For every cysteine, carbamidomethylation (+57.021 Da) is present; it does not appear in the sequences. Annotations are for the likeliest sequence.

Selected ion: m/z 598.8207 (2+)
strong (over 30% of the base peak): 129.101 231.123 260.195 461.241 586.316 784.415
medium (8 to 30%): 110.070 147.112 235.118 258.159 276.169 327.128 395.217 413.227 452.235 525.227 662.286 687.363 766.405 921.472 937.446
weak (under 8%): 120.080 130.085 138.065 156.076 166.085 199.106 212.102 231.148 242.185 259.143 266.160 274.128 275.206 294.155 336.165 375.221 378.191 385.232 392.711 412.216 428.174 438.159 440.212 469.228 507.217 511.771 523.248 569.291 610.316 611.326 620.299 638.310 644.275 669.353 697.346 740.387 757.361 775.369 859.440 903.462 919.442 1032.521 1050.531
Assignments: 110.070 immonium H; 120.080 immonium F; 129.101 y1-H2O+; 130.085 y1-NH3+; 147.112 y1+; 199.106 internal PT; 212.102 internal PN; 235.118 internal HP; 242.185 y2-H2O+; 258.159 b2-H2O+; 259.143 b2-NH3+; 260.195 y2+; 266.160 internal KH; 276.169 b2+; 327.128 internal PND; 336.165 internal HPT; 375.221 y3+; 385.232 a3+; 392.711 y7++; 395.217 b3-H2O+; 413.227 b3+; 428.174 internal TPND; 440.212 internal PNDI; 452.235 y8-H2O++; 461.241 y8++; 469.228 b8++; 525.227 internal PTPND; 569.291 y5-NH3+; 586.316 y5+; 611.326 b5+; 638.310 internal PTPNDI; 669.353 y6-H2O+; 687.363 y6+; 766.405 y7-H2O+; 784.415 y7+; 903.462 y8-H2O+; 919.442 b8-H2O+; 921.472 y8+; 937.446 b8+; 1032.521 b9-H2O+; 1050.531 b9+
Peptide call: FKHPTPNDIK, very strong, 99%
Elemental formula: C55H85N15O15 | Intensity explained: 82% | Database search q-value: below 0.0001

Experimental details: Sample source (organism): Flavobacterium johnsoniae UW101. Sample conditions: strain: UW101; material: soluble fraction; extract: SDS-PAGE gel bands, trypsin digest. The protease here was trypsin. The mass spectrometer used for acquisition was Orbitrap Fusion Lumos.